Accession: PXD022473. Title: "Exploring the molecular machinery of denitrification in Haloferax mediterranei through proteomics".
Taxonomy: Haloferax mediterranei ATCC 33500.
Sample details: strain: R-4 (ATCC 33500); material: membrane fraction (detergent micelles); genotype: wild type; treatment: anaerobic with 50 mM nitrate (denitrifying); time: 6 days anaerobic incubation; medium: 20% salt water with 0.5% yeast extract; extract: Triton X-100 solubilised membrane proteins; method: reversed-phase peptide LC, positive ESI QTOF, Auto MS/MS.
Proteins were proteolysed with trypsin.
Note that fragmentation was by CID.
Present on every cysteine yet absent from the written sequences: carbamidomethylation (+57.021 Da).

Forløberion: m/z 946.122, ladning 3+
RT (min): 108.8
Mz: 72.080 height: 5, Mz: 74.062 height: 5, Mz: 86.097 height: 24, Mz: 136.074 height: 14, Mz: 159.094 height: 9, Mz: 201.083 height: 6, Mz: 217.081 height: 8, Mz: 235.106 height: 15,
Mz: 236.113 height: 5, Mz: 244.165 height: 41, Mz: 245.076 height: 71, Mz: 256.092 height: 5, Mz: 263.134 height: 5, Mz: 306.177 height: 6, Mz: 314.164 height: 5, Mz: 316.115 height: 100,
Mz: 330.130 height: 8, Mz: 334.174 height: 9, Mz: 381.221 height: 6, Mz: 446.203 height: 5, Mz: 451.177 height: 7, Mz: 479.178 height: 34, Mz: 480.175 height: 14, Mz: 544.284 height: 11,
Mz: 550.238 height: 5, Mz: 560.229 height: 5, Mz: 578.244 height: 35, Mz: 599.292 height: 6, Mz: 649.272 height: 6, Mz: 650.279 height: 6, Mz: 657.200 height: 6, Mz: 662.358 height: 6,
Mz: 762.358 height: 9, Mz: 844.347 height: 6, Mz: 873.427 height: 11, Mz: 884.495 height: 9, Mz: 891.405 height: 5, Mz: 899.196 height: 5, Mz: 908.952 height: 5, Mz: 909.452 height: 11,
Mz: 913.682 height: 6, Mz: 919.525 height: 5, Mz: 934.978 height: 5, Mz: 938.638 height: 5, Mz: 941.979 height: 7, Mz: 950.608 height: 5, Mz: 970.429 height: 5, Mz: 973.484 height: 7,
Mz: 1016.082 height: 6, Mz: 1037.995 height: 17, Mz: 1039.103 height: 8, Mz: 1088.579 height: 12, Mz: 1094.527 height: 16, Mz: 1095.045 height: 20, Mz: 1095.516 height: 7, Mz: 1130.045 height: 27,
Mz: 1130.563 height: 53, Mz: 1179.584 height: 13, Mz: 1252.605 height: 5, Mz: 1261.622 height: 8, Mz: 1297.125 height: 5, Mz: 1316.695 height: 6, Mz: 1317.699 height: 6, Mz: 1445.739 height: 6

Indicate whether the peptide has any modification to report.
No.

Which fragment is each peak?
[(244.17, "y2 +PK"), (381.22, "y3 +H"), (544.28, "y4 +Y"), (884.50, "y7 +INL"), (1088.58, "y9 +GF"), (1316.70, "y11 +DI"), (1445.74, "y12 +E"), (873.43, "y14^2+ +NW"), (908.95, "y15^2+ +A"), (973.48, "y16^2+ +E"), (1038.00, "y17^2+ +E"), (1094.53, "y18^2+ +L"), (1130.05, "y19^2+ +A"), (1179.58, "y20^2+ +V"), (245.08, "b2 +DE"), (316.12, "b3 +A"), (479.18, "b4 +Y"), (578.24, "b5 +V"), (649.27, "b6 +A"), (762.36, "b7 +L"), (891.41, "b8 +E"), (1252.61, "y21-NH3^2+"), (560.23, "b5-H2O"), (217.08, "a2"), (235.11, "int. AY"), (330.13, "int. EEA"), (334.17, "int. AYV"), (72.08, "Imm-V"), (86.10, "Imm-L/I"), (136.07, "Imm-Y"), (159.09, "Imm-W"), (909.45, "y15^2+ M+1"), (1317.70, "y11 M+1")]

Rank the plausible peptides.
DEAYVALEEANWEDIGFINLYHPK (confidence 0.99)